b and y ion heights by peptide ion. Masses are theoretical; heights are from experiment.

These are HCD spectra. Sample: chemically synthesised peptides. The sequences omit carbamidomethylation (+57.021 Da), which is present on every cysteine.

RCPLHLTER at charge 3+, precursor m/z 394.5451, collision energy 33
159.073 1 b2++
175.119 46 y1
207.600 2 b3++
264.142 1 b4++
304.162 6 y2
317.139 71 b2
328.180 18 y5++
332.671 20 b5++
389.213 5 b6++
405.209 55 y3
414.192 6 b3
433.248 1 y7++
439.737 2 b7++
504.258 2 b8++
513.263 2 y8++
518.293 88 y4
527.276 100 b4
655.352 25 y5
664.335 11 b5
768.436 2 y6
865.489 2 y7

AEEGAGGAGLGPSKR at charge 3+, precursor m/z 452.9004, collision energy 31
175.119 51 y1
201.087 100 b2
357.716 19 y7++
393.235 15 y8++
421.746 27 y9++
450.257 77 y10++
485.775 25 y11++
487.299 23 y4
514.286 68 y12++
544.320 77 y5
578.807 93 y13++
643.328 16 y14++
714.426 44 y7

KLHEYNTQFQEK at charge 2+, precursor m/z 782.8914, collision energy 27
147.113 5 y1
242.186 4 b2
276.155 8 y2
379.245 11 b3
404.214 5 y3
507.754 2 b8++
508.288 10 b4
551.282 10 y4
581.288 2 b9++
645.317 8 b10++
662.302 100 y10++
671.351 5 b5
679.341 3 y5
709.839 13 b11++
718.844 23 y11++
780.389 5 y6
785.394 4 b6
886.442 2 b7
894.432 9 y7
1014.500 9 b8
1057.495 22 y8
1161.569 10 b9
1186.537 23 y9
1289.627 8 b10
1323.596 12 y10
1418.670 5 b11
1436.680 4 y11

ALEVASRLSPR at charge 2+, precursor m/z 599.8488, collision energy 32
175.119 32 y1
185.128 65 b2
272.172 26 y2
314.171 59 b3
358.214 2 y6++
359.204 17 y3
393.733 7 y7++
413.239 12 b4
443.267 100 y8++
472.288 22 y4
484.277 5 b5
507.788 19 y9++
564.330 12 y10++
571.309 5 b6
628.389 3 y5
715.421 5 y6
727.410 17 b7
786.458 9 y7
840.494 9 b8
885.526 7 y8
927.526 32 b9
1014.569 6 y9
1024.579 6 b10

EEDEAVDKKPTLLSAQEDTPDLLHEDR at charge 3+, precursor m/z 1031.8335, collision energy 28
175.119 28 y1
259.092 8 b2
290.146 13 y2
374.119 9 b3
419.188 19 y3
497.751 17 y8++
503.162 6 b4
548.275 24 y9++
556.247 37 y4
574.199 17 b5
669.331 19 y5
670.310 8 y11++
673.268 19 b6
734.339 3 y12++
769.858 3 y13++
782.416 26 y6
788.294 13 b7
813.374 12 y14++
813.915 6 b15++
869.916 10 y15++
877.944 11 b16++
897.442 5 y7
916.389 5 b8
942.465 20 b17++
994.495 100 y8
999.979 40 b18++
1025.508 33 y18++
1044.484 14 b9
1050.503 25 b19++
1089.556 12 y19++
1095.543 42 y9
1153.603 34 y20++
1156.542 11 b21++
1210.570 42 y10
1211.116 19 y21++
1213.084 5 b22++
1260.651 19 y22++
1269.626 7 b23++
1296.169 8 y23++
1339.612 43 y11
1355.669 6 b12
1360.691 4 y24++
1402.677 5 b25++
1460.191 6 b26++
1467.671 26 y12
1538.708 14 y13
1555.785 4 b14
1625.740 23 y14
1738.824 7 y15

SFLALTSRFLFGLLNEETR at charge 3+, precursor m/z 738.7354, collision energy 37
175.119 100 y1
235.108 60 b2
276.167 36 y2
348.192 30 b3
405.209 11 y3
419.229 9 b4
534.252 7 y4
648.295 41 y5
761.379 34 y6
791.423 11 y13++
841.947 38 y14++
876.494 11 b8
898.489 48 y15++
931.484 29 y8
934.007 72 y16++
990.549 45 y17++
1023.562 9 b9
1078.553 33 y9
1191.637 16 y10
1338.705 7 y11

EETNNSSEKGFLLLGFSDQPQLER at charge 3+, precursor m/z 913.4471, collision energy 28
175.119 13 y1
259.092 10 b2
304.162 10 y2
321.682 4 y5++
360.140 3 b3
417.246 5 y3
538.728 4 b10++
560.275 5 y9++
588.226 3 b5
642.357 67 y5
645.328 3 y11++
668.804 10 b12++
675.258 4 b6
725.346 11 b13++
770.416 33 y6
885.442 35 y7
972.474 56 y8
984.963 4 b18++
1076.449 3 b10
1119.543 28 y9
1176.564 100 y10
1223.517 12 b11
1240.624 9 y22++
1289.648 28 y11
1336.602 17 b12
1402.733 7 y12
1449.686 7 b13
1562.770 4 b14

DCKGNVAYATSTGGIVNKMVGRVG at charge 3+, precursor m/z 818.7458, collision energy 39
276.065 32 b2
373.169 12 b7++
388.230 66 y4
454.700 12 b8++
461.181 19 b4
480.276 9 y9++
487.299 60 y5
575.224 19 b5
618.339 100 y6
674.293 13 b6
745.330 34 b7
746.434 37 y7
860.477 89 y8
908.393 15 b8
959.545 84 y9
1129.651 26 y11
1186.672 62 y12
1287.720 16 y13
1374.752 17 y14